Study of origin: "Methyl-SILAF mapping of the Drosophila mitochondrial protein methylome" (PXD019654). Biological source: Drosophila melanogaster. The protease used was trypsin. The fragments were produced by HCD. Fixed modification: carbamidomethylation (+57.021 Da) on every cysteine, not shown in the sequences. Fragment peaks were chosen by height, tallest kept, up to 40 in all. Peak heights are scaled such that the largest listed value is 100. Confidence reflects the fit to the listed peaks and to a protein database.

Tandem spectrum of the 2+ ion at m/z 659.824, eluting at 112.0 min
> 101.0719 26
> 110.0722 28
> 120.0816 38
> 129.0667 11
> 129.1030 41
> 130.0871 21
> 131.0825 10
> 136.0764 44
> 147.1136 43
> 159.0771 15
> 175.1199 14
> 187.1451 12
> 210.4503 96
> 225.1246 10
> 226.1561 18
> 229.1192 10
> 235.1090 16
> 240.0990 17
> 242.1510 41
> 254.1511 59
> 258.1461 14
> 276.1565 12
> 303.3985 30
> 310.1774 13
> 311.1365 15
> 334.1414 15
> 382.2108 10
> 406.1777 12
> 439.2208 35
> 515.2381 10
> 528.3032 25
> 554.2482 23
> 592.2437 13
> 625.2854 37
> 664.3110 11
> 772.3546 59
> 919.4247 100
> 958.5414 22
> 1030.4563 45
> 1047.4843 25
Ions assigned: {"101.0719": "immonium Q", "120.0816": "immonium F", "129.1030": "y1-H2O", "130.0871": "y1-NH3", "131.0825": "a2", "136.0764": "immonium Y", "147.1136": "y1", "159.0771": "b2", "242.1510": "internal IQ", "254.1511": "b3-H2O", "258.1461": "y2-H2O", "276.1565": "y2", "334.1414": "internal FAD", "382.2108": "b4-H2O", "439.2208": "y3", "515.2381": "y8-H2O(2+)", "554.2482": "y4", "625.2854": "y5", "772.3546": "y6", "919.4247": "y7", "1030.4563": "y8-NH3", "1047.4843": "y8"}
Peptide: GTIQFFADYEK [0.99]
PTMs: none
Intensity explained: 66%
Bonds covered: 9 of 10
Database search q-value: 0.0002
Measured neutral mass: 1317.633 Da
Cleavage: one end was not made by the enzyme
Stretches of unproven order: G1-T2